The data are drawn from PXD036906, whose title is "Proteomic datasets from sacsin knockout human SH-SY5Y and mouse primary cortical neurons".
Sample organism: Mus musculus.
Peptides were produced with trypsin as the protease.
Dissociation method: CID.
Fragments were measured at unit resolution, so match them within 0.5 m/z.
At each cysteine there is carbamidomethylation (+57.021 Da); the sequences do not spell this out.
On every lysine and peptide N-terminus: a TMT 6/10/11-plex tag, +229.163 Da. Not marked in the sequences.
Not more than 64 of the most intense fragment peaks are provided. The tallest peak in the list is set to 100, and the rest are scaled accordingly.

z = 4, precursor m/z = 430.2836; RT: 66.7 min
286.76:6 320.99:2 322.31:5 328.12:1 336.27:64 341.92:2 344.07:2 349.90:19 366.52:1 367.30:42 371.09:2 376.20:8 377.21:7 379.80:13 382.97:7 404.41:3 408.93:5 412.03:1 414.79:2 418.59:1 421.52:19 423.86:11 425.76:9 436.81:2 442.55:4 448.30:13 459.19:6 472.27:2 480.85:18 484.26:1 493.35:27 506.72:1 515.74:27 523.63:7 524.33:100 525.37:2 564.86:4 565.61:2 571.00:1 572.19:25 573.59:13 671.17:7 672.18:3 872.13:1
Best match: TQLVSNLKK (99%)
PTMs: only the fixed ones; Molecular formula: C69[13C]12H143N16[15N]3O20; Error: -1.0 ppm; Intensity explained: 80%; Source protein: Aspartate aminotransferase, mitochondrial (Got2, P05202); Protein positions: 356-364; Protein's organism: Mus musculus; Observed mass: 1717.105 Da
Ions assigned:
* 376.20 = y1
* 367.30 = y2^2
* 423.86 = y3^2
* 480.85 = y4^2
* 524.33 = y5^2
* 349.90 = y5^3
* 573.59 = y6^2
* 459.19 = b2
* 572.19 = b3
* 671.17 = b4
* 336.27 = b4^2
* 379.80 = b5^2
* 436.81 = b6^2
* 493.35 = b7^2
* 564.86 = y6-H2O^2
* 515.74 = y5-NH3^2 or y5-H2O^2
* 425.76 = prec-H2O^4
* 672.18 = b4 isotope